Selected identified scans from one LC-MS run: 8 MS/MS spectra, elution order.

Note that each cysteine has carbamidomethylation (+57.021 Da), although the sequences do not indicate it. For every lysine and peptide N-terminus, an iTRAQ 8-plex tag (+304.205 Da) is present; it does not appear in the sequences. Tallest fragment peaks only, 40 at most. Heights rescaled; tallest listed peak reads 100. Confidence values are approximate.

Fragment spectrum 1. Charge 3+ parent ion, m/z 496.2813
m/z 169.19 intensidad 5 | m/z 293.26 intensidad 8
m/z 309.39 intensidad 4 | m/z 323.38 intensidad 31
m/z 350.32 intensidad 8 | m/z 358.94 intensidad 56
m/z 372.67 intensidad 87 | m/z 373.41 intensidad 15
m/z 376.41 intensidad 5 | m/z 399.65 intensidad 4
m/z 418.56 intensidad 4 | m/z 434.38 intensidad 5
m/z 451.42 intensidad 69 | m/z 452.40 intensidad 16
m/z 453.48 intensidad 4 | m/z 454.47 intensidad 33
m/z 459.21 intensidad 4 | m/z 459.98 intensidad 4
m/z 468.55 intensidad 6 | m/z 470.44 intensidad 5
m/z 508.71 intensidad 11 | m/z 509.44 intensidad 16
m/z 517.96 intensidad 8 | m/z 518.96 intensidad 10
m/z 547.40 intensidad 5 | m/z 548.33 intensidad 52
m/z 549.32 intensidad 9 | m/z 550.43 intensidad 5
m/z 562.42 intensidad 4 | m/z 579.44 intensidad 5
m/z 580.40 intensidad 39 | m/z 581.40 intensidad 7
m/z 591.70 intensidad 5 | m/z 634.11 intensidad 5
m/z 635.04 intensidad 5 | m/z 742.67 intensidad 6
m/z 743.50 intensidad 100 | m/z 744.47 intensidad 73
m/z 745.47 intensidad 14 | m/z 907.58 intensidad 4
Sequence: ENPVYEK
Confidence: confident
Molecular formula: C53[13C]14H107N15[15N]2O20; Share of listed intensity explained: 62%
Interpreted peaks:
m/z 169.19 intensidad 5 <?> | m/z 293.26 intensidad 8 <?>
m/z 309.39 intensidad 4 <?> | m/z 323.38 intensidad 31 <b3++>
m/z 350.32 intensidad 8 <?> | m/z 358.94 intensidad 56 <?>
m/z 372.67 intensidad 87 <b4++> | m/z 373.41 intensidad 15 <?>
m/z 376.41 intensidad 5 <?> | m/z 399.65 intensidad 4 <?>
m/z 418.56 intensidad 4 <?> | m/z 434.38 intensidad 5 <?>
m/z 451.42 intensidad 69 <y1> | m/z 452.40 intensidad 16 <y1 M+1>
m/z 453.48 intensidad 4 <?> | m/z 454.47 intensidad 33 <b5++>
m/z 459.21 intensidad 4 <?> | m/z 459.98 intensidad 4 <?>
m/z 468.55 intensidad 6 <?> | m/z 470.44 intensidad 5 <y5++>
m/z 508.71 intensidad 11 <?> | m/z 509.44 intensidad 16 <?>
m/z 517.96 intensidad 8 <?> | m/z 518.96 intensidad 10 <b6++>
m/z 547.40 intensidad 5 <?> | m/z 548.33 intensidad 52 <b2>
m/z 549.32 intensidad 9 <b2 M+1> | m/z 550.43 intensidad 5 <?>
m/z 562.42 intensidad 4 <y2-H2O> | m/z 579.44 intensidad 5 <?>
m/z 580.40 intensidad 39 <y2> | m/z 581.40 intensidad 7 <y2 M+1>
m/z 591.70 intensidad 5 <?> | m/z 634.11 intensidad 5 <?>
m/z 635.04 intensidad 5 <?> | m/z 742.67 intensidad 6 <?>
m/z 743.50 intensidad 100 <y3> | m/z 744.47 intensidad 73 <?>
m/z 745.47 intensidad 14 <?> | m/z 907.58 intensidad 4 <b5>

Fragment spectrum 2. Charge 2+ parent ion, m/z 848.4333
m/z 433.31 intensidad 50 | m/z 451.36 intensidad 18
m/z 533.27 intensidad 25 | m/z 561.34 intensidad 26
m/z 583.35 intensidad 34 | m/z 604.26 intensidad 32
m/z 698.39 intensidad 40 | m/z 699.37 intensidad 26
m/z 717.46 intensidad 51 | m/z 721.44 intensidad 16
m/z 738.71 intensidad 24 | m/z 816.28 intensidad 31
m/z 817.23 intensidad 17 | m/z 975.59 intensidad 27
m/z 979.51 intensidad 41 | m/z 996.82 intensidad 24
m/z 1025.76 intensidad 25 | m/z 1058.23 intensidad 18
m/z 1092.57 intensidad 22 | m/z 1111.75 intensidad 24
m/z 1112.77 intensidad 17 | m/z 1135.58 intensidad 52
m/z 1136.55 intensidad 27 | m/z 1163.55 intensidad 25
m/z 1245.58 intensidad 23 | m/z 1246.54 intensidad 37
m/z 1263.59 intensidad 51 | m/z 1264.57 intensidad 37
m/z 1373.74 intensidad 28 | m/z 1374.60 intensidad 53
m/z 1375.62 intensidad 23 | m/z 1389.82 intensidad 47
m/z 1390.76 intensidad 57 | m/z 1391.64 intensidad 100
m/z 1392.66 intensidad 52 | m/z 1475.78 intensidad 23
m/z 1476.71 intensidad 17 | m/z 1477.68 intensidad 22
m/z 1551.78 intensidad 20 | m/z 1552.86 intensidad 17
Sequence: QQCEELATGTVR
Confidence: confident
Molecular formula: C62[13C]7H118N21[15N]O25S; Share of listed intensity explained: 39%
Interpreted peaks:
m/z 433.31 intensidad 50 <b1> | m/z 451.36 intensidad 18 <?>
m/z 533.27 intensidad 25 <y5> | m/z 561.34 intensidad 26 <b2>
m/z 583.35 intensidad 34 <?> | m/z 604.26 intensidad 32 <y6>
m/z 698.39 intensidad 40 <?> | m/z 699.37 intensidad 26 <?>
m/z 717.46 intensidad 51 <y7> | m/z 721.44 intensidad 16 <b3>
m/z 738.71 intensidad 24 <?> | m/z 816.28 intensidad 31 <?>
m/z 817.23 intensidad 17 <?> | m/z 975.59 intensidad 27 <y9>
m/z 979.51 intensidad 41 <b5> | m/z 996.82 intensidad 24 <?>
m/z 1025.76 intensidad 25 <?> | m/z 1058.23 intensidad 18 <?>
m/z 1092.57 intensidad 22 <b6> | m/z 1111.75 intensidad 24 <?>
m/z 1112.77 intensidad 17 <?> | m/z 1135.58 intensidad 52 <y10>
m/z 1136.55 intensidad 27 <y10 M+1> | m/z 1163.55 intensidad 25 <b7>
m/z 1245.58 intensidad 23 <y11-H2O> | m/z 1246.54 intensidad 37 <y11-NH3 or b8-H2O>
m/z 1263.59 intensidad 51 <y11> | m/z 1264.57 intensidad 37 <?>
m/z 1373.74 intensidad 28 <?> | m/z 1374.60 intensidad 53 <?>
m/z 1375.62 intensidad 23 <?> | m/z 1389.82 intensidad 47 <?>
m/z 1390.76 intensidad 57 <?> | m/z 1391.64 intensidad 100 <?>
m/z 1392.66 intensidad 52 <?> | m/z 1475.78 intensidad 23 <?>
m/z 1476.71 intensidad 17 <?> | m/z 1477.68 intensidad 22 <?>
m/z 1551.78 intensidad 20 <?> | m/z 1552.86 intensidad 17 <?>

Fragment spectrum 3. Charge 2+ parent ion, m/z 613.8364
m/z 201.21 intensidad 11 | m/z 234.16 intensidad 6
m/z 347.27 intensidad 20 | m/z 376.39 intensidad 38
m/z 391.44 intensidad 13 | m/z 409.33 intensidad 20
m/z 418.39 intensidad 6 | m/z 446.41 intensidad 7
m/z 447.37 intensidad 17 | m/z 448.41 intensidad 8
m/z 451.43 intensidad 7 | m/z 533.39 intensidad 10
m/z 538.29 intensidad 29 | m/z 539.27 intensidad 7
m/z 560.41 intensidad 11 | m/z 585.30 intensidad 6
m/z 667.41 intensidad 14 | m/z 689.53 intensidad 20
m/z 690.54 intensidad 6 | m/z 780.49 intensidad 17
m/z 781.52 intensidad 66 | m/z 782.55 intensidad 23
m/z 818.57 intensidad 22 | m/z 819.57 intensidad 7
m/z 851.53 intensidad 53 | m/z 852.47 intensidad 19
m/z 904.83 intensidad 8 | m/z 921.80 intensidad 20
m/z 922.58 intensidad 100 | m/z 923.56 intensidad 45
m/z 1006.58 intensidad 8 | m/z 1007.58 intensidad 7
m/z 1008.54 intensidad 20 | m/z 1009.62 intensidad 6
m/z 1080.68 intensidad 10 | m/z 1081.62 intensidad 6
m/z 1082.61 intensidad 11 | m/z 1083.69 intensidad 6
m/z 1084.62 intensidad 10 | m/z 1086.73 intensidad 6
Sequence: AALEEFSR
Confidence: confident
Molecular formula: C47[13C]7H87N14[15N]O17; Share of listed intensity explained: 38%
Interpreted peaks:
m/z 201.21 intensidad 11 <?> | m/z 234.16 intensidad 6 <?>
m/z 347.27 intensidad 20 <?> | m/z 376.39 intensidad 38 <b1>
m/z 391.44 intensidad 13 <?> | m/z 409.33 intensidad 20 <y3>
m/z 418.39 intensidad 6 <?> | m/z 446.41 intensidad 7 <?>
m/z 447.37 intensidad 17 <b2> | m/z 448.41 intensidad 8 <?>
m/z 451.43 intensidad 7 <?> | m/z 533.39 intensidad 10 <?>
m/z 538.29 intensidad 29 <y4> | m/z 539.27 intensidad 7 <y4 M+1>
m/z 560.41 intensidad 11 <b3> | m/z 585.30 intensidad 6 <?>
m/z 667.41 intensidad 14 <y5> | m/z 689.53 intensidad 20 <b4>
m/z 690.54 intensidad 6 <b4 M+1> | m/z 780.49 intensidad 17 <y6>
m/z 781.52 intensidad 66 <?> | m/z 782.55 intensidad 23 <?>
m/z 818.57 intensidad 22 <b5> | m/z 819.57 intensidad 7 <b5 M+1>
m/z 851.53 intensidad 53 <y7> | m/z 852.47 intensidad 19 <y7 M+1>
m/z 904.83 intensidad 8 <?> | m/z 921.80 intensidad 20 <?>
m/z 922.58 intensidad 100 <?> | m/z 923.56 intensidad 45 <?>
m/z 1006.58 intensidad 8 <?> | m/z 1007.58 intensidad 7 <?>
m/z 1008.54 intensidad 20 <?> | m/z 1009.62 intensidad 6 <?>
m/z 1080.68 intensidad 10 <?> | m/z 1081.62 intensidad 6 <?>
m/z 1082.61 intensidad 11 <?> | m/z 1083.69 intensidad 6 <?>
m/z 1084.62 intensidad 10 <?> | m/z 1086.73 intensidad 6 <?>

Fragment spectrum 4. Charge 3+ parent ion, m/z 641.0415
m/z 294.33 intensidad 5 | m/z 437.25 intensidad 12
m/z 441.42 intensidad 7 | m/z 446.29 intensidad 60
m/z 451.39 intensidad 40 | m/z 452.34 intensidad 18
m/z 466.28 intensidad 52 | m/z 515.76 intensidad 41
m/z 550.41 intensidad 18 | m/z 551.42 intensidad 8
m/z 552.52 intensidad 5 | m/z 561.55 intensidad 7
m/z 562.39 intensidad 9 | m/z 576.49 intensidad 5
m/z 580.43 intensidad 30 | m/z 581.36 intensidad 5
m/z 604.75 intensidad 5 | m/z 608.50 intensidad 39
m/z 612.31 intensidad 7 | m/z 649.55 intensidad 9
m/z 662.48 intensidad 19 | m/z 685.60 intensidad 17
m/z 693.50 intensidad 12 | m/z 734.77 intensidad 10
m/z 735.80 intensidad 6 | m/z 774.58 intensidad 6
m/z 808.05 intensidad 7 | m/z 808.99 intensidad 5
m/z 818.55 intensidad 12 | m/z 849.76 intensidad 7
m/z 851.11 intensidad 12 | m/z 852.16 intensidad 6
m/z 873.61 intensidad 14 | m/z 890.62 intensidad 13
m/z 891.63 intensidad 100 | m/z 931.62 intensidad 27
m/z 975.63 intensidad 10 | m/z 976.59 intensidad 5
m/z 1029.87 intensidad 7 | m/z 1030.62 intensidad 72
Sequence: QQEQLVPTLEK
Confidence: confident
Molecular formula: C71[13C]14H145N21[15N]2O26; Share of listed intensity explained: 67%
Interpreted peaks:
m/z 294.33 intensidad 5 <?> | m/z 437.25 intensidad 12 <?>
m/z 441.42 intensidad 7 <?> | m/z 446.29 intensidad 60 <y5++>
m/z 451.39 intensidad 40 <y1> | m/z 452.34 intensidad 18 <?>
m/z 466.28 intensidad 52 <b5++> | m/z 515.76 intensidad 41 <b6++>
m/z 550.41 intensidad 18 <?> | m/z 551.42 intensidad 8 <?>
m/z 552.52 intensidad 5 <?> | m/z 561.55 intensidad 7 <b2>
m/z 562.39 intensidad 9 <y2-H2O> | m/z 576.49 intensidad 5 <?>
m/z 580.43 intensidad 30 <y2> | m/z 581.36 intensidad 5 <y2 M+1>
m/z 604.75 intensidad 5 <?> | m/z 608.50 intensidad 39 <?>
m/z 612.31 intensidad 7 <?> | m/z 649.55 intensidad 9 <?>
m/z 662.48 intensidad 19 <a3 or b9-H2O++> | m/z 685.60 intensidad 17 <?>
m/z 693.50 intensidad 12 <y3> | m/z 734.77 intensidad 10 <?>
m/z 735.80 intensidad 6 <?> | m/z 774.58 intensidad 6 <?>
m/z 808.05 intensidad 7 <?> | m/z 808.99 intensidad 5 <?>
m/z 818.55 intensidad 12 <b4> | m/z 849.76 intensidad 7 <?>
m/z 851.11 intensidad 12 <?> | m/z 852.16 intensidad 6 <?>
m/z 873.61 intensidad 14 <y5-H2O> | m/z 890.62 intensidad 13 <?>
m/z 891.63 intensidad 100 <y5> | m/z 931.62 intensidad 27 <b5>
m/z 975.63 intensidad 10 <?> | m/z 976.59 intensidad 5 <?>
m/z 1029.87 intensidad 7 <?> | m/z 1030.62 intensidad 72 <b6>

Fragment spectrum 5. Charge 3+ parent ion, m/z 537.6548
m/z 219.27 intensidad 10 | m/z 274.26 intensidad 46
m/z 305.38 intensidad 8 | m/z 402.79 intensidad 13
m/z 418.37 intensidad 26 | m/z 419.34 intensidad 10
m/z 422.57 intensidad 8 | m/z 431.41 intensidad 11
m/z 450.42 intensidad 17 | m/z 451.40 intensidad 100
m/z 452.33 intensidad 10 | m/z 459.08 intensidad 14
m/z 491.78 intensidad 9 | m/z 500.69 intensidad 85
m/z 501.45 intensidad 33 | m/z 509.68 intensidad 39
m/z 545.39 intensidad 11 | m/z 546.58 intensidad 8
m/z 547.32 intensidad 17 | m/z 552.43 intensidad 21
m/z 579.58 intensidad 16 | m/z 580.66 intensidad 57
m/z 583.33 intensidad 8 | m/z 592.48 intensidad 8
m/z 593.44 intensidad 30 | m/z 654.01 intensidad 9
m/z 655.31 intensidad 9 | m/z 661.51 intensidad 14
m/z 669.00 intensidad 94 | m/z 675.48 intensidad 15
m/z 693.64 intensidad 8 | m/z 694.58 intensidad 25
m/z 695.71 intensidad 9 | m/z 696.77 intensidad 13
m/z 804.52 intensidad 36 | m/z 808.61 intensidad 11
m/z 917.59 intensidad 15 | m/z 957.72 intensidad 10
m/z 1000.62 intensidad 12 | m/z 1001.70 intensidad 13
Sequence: IEQELTAAK
Confidence: confident
Molecular formula: C57[13C]14H123N17[15N]2O22; Share of listed intensity explained: 54%
Interpreted peaks:
m/z 219.27 intensidad 10 <?> | m/z 274.26 intensidad 46 <b2++>
m/z 305.38 intensidad 8 <?> | m/z 402.79 intensidad 13 <b4++>
m/z 418.37 intensidad 26 <b1> | m/z 419.34 intensidad 10 <b1 M+1>
m/z 422.57 intensidad 8 <?> | m/z 431.41 intensidad 11 <?>
m/z 450.42 intensidad 17 <b5-H2O++> | m/z 451.40 intensidad 100 <y1>
m/z 452.33 intensidad 10 <y1 M+1> | m/z 459.08 intensidad 14 <?>
m/z 491.78 intensidad 9 <?> | m/z 500.69 intensidad 85 <?>
m/z 501.45 intensidad 33 <?> | m/z 509.68 intensidad 39 <b6++>
m/z 545.39 intensidad 11 <b7++> | m/z 546.58 intensidad 8 <?>
m/z 547.32 intensidad 17 <b2> | m/z 552.43 intensidad 21 <?>
m/z 579.58 intensidad 16 <?> | m/z 580.66 intensidad 57 <b8++>
m/z 583.33 intensidad 8 <?> | m/z 592.48 intensidad 8 <?>
m/z 593.44 intensidad 30 <y3> | m/z 654.01 intensidad 9 <?>
m/z 655.31 intensidad 9 <?> | m/z 661.51 intensidad 14 <?>
m/z 669.00 intensidad 94 <?> | m/z 675.48 intensidad 15 <b3>
m/z 693.64 intensidad 8 <?> | m/z 694.58 intensidad 25 <y4>
m/z 695.71 intensidad 9 <y4 M+1> | m/z 696.77 intensidad 13 <?>
m/z 804.52 intensidad 36 <b4> | m/z 808.61 intensidad 11 <?>
m/z 917.59 intensidad 15 <b5> | m/z 957.72 intensidad 10 <?>
m/z 1000.62 intensidad 12 <b6-H2O> | m/z 1001.70 intensidad 13 <?>

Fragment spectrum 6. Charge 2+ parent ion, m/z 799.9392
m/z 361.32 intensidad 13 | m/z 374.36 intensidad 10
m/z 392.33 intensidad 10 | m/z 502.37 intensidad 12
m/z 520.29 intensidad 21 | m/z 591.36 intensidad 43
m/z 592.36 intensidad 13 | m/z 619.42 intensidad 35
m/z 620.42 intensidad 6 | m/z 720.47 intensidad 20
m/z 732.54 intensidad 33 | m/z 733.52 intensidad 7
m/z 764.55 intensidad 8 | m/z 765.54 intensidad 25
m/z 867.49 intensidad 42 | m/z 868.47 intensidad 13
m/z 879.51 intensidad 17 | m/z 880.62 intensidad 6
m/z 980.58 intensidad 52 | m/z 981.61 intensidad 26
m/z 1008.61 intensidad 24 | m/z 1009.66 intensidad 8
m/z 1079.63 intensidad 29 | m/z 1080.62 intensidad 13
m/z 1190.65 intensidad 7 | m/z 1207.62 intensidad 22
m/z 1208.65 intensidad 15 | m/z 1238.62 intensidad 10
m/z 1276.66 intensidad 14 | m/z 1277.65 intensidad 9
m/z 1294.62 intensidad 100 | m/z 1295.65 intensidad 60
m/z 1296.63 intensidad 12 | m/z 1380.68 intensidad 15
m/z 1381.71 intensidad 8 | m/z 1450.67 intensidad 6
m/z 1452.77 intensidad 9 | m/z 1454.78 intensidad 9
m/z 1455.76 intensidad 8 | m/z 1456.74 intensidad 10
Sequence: SQVLFETEVSR
Confidence: confident
Molecular formula: C63[13C]7H115N18[15N]O23; Share of listed intensity explained: 62%
Interpreted peaks:
m/z 361.32 intensidad 13 <y3> | m/z 374.36 intensidad 10 <?>
m/z 392.33 intensidad 10 <b1> | m/z 502.37 intensidad 12 <b2-H2O>
m/z 520.29 intensidad 21 <b2> | m/z 591.36 intensidad 43 <y5>
m/z 592.36 intensidad 13 <y5 M+1> | m/z 619.42 intensidad 35 <b3>
m/z 620.42 intensidad 6 <b3 M+1> | m/z 720.47 intensidad 20 <y6>
m/z 732.54 intensidad 33 <b4> | m/z 733.52 intensidad 7 <b4 M+1>
m/z 764.55 intensidad 8 <?> | m/z 765.54 intensidad 25 <?>
m/z 867.49 intensidad 42 <y7> | m/z 868.47 intensidad 13 <y7 M+1>
m/z 879.51 intensidad 17 <b5> | m/z 880.62 intensidad 6 <b5 M+1>
m/z 980.58 intensidad 52 <y8> | m/z 981.61 intensidad 26 <y8 M+1>
m/z 1008.61 intensidad 24 <b6> | m/z 1009.66 intensidad 8 <b6 M+1>
m/z 1079.63 intensidad 29 <y9> | m/z 1080.62 intensidad 13 <y9 M+1>
m/z 1190.65 intensidad 7 <y10-NH3> | m/z 1207.62 intensidad 22 <y10>
m/z 1208.65 intensidad 15 <y10 M+1> | m/z 1238.62 intensidad 10 <b8>
m/z 1276.66 intensidad 14 <?> | m/z 1277.65 intensidad 9 <?>
m/z 1294.62 intensidad 100 <?> | m/z 1295.65 intensidad 60 <?>
m/z 1296.63 intensidad 12 <?> | m/z 1380.68 intensidad 15 <?>
m/z 1381.71 intensidad 8 <?> | m/z 1450.67 intensidad 6 <?>
m/z 1452.77 intensidad 9 <?> | m/z 1454.78 intensidad 9 <?>
m/z 1455.76 intensidad 8 <?> | m/z 1456.74 intensidad 10 <?>

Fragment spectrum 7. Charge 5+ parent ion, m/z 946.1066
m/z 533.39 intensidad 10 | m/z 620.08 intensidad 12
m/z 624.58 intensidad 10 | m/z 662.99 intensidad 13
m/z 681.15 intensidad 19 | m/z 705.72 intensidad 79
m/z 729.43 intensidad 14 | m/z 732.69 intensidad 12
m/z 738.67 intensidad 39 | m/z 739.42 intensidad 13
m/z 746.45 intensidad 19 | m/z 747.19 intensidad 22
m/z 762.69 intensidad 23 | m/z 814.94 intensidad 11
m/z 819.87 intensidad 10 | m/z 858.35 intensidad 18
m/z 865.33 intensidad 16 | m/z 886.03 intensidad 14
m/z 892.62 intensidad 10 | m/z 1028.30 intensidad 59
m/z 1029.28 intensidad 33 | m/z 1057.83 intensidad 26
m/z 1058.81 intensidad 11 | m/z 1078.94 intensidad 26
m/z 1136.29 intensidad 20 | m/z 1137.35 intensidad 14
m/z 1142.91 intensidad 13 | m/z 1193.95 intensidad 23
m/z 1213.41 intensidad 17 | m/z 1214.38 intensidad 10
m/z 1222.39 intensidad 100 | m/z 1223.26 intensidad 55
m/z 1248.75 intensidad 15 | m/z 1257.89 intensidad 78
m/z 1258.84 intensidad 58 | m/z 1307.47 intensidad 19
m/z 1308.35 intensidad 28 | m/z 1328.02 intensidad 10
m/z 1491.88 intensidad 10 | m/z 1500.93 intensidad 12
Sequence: SLRVPAHISLLHVEQEVAGDDTPALQSVLESDTIREDLLR
Confidence: probable
Molecular formula: C198[13C]7H341N58[15N]O68; Share of listed intensity explained: 37%
Interpreted peaks:
m/z 533.39 intensidad 10 <b7++> | m/z 620.08 intensidad 12 <?>
m/z 624.58 intensidad 10 <?> | m/z 662.99 intensidad 13 <?>
m/z 681.15 intensidad 19 <?> | m/z 705.72 intensidad 79 <?>
m/z 729.43 intensidad 14 <?> | m/z 732.69 intensidad 12 <?>
m/z 738.67 intensidad 39 <?> | m/z 739.42 intensidad 13 <?>
m/z 746.45 intensidad 19 <b11++> | m/z 747.19 intensidad 22 <?>
m/z 762.69 intensidad 23 <?> | m/z 814.94 intensidad 11 <?>
m/z 819.87 intensidad 10 <?> | m/z 858.35 intensidad 18 <?>
m/z 865.33 intensidad 16 <?> | m/z 886.03 intensidad 14 <?>
m/z 892.62 intensidad 10 <?> | m/z 1028.30 intensidad 59 <y18++ or b26+++>
m/z 1029.28 intensidad 33 <?> | m/z 1057.83 intensidad 26 <b16++>
m/z 1058.81 intensidad 11 <?> | m/z 1078.94 intensidad 26 <?>
m/z 1136.29 intensidad 20 <y20++> | m/z 1137.35 intensidad 14 <?>
m/z 1142.91 intensidad 13 <b18++> | m/z 1193.95 intensidad 23 <?>
m/z 1213.41 intensidad 17 <?> | m/z 1214.38 intensidad 10 <?>
m/z 1222.39 intensidad 100 <y22++> | m/z 1223.26 intensidad 55 <?>
m/z 1248.75 intensidad 15 <b9-NH3 or y23-H2O++> | m/z 1257.89 intensidad 78 <y23++>
m/z 1258.84 intensidad 58 <?> | m/z 1307.47 intensidad 19 <y24++>
m/z 1308.35 intensidad 28 <?> | m/z 1328.02 intensidad 10 <?>
m/z 1491.88 intensidad 10 <b11> | m/z 1500.93 intensidad 12 <?>

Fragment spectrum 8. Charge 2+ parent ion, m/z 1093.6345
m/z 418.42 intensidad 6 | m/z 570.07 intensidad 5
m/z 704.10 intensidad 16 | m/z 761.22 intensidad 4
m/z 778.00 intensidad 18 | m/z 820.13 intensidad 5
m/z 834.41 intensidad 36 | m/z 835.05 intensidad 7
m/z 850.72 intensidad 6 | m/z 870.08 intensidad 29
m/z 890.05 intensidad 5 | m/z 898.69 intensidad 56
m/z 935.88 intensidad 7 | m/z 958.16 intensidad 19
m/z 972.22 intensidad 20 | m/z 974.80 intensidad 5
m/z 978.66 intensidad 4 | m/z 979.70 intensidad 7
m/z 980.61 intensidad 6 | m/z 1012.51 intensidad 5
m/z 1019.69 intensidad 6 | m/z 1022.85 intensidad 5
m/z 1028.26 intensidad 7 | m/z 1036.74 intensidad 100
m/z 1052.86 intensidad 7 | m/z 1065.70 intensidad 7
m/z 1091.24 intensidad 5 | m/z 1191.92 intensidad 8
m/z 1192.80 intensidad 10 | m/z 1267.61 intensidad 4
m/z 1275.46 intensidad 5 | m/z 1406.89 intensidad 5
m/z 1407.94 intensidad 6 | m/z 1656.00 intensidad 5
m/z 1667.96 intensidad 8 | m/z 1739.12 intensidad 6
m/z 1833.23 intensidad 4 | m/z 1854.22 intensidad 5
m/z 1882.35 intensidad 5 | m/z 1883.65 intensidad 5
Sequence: LKEIVTNFLAGFEP
Confidence: probable
Molecular formula: C89[13C]14H164N22[15N]2O27; Share of listed intensity explained: 18%
Interpreted peaks:
m/z 418.42 intensidad 6 <b1> | m/z 570.07 intensidad 5 <?>
m/z 704.10 intensidad 16 <b7++> | m/z 761.22 intensidad 4 <?>
m/z 778.00 intensidad 18 <?> | m/z 820.13 intensidad 5 <?>
m/z 834.41 intensidad 36 <b9++> | m/z 835.05 intensidad 7 <?>
m/z 850.72 intensidad 6 <b2> | m/z 870.08 intensidad 29 <?>
m/z 890.05 intensidad 5 <?> | m/z 898.69 intensidad 56 <?>
m/z 935.88 intensidad 7 <?> | m/z 958.16 intensidad 19 <?>
m/z 972.22 intensidad 20 <?> | m/z 974.80 intensidad 5 <?>
m/z 978.66 intensidad 4 <y9-NH3> | m/z 979.70 intensidad 7 <b3>
m/z 980.61 intensidad 6 <?> | m/z 1012.51 intensidad 5 <?>
m/z 1019.69 intensidad 6 <?> | m/z 1022.85 intensidad 5 <?>
m/z 1028.26 intensidad 7 <?> | m/z 1036.74 intensidad 100 <?>
m/z 1052.86 intensidad 7 <?> | m/z 1065.70 intensidad 7 <?>
m/z 1091.24 intensidad 5 <?> | m/z 1191.92 intensidad 8 <b5>
m/z 1192.80 intensidad 10 <?> | m/z 1267.61 intensidad 4 <?>
m/z 1275.46 intensidad 5 <?> | m/z 1406.89 intensidad 5 <b7>
m/z 1407.94 intensidad 6 <?> | m/z 1656.00 intensidad 5 <?>
m/z 1667.96 intensidad 8 <?> | m/z 1739.12 intensidad 6 <?>
m/z 1833.23 intensidad 4 <?> | m/z 1854.22 intensidad 5 <?>
m/z 1882.35 intensidad 5 <?> | m/z 1883.65 intensidad 5 <?>

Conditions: The analysed material came from Rattus rattus. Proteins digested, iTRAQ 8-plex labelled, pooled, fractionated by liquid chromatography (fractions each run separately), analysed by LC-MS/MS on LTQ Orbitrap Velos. Sample conditions: material: INS-1E insulinoma cells; strain: INS-1E. For digestion, trypsin was used. Instrument = LTQ Orbitrap Velos; fragmentation = CID. MS2 resolution: low (0.5 m/z tolerance).